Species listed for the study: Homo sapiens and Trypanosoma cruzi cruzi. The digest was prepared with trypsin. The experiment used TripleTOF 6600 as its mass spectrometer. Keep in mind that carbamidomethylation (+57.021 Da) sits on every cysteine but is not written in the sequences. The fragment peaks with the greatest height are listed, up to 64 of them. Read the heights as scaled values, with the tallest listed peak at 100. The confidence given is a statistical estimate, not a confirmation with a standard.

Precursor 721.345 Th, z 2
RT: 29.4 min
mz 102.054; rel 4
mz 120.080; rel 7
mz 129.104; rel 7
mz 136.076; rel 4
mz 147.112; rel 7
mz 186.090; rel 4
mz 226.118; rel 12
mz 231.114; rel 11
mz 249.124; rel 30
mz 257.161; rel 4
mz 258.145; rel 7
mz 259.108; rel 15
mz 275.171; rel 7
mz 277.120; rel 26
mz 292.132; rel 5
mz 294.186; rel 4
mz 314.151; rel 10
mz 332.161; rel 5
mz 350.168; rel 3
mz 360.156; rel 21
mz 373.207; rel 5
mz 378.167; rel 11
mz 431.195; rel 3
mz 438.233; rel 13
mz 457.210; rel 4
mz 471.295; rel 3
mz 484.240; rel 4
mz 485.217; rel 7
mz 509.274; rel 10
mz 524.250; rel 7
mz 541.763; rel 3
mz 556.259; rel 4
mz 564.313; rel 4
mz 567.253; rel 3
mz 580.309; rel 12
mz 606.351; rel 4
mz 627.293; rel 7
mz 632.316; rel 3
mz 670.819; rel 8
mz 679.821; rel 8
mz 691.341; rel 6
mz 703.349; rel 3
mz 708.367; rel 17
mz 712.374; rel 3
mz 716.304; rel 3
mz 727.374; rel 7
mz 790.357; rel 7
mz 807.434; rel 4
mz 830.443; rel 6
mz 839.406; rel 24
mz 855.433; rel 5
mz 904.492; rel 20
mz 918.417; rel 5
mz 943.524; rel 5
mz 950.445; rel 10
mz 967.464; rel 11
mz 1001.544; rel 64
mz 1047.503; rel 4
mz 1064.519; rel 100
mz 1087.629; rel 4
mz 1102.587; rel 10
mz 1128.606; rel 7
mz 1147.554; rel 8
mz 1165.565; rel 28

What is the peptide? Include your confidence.
  EFTPQMQAAYQK (prob. 99%)

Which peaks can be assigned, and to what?
102.054	a1
120.080	immonium F
136.076	immonium Y
147.112	y1
226.118	internal PQ
249.124	a2
257.161	y2-H2O
258.145	y2-NH3
259.108	b2-H2O
275.171	y2
277.120	b2
350.168	a3
360.156	b3-H2O
378.167	b3
438.233	y3
457.210	b4-H2O
484.240	y8++
485.217	internal PQMQ
509.274	y4
524.250	y9-NH3++
580.309	y5
627.293	internal PQMQAA
691.341	y6-NH3
708.367	y6
716.304	b6-H2O
839.406	y7
950.445	y8-NH3
967.464	y8
1064.519	y9
1147.554	y10-H2O
1165.565	y10

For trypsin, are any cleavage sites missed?
The peptide contains none.

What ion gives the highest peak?
Ion: y9. m/z: 1064.519. Corresponds to the last 9 residues (PQMQAAYQK), charge 1+.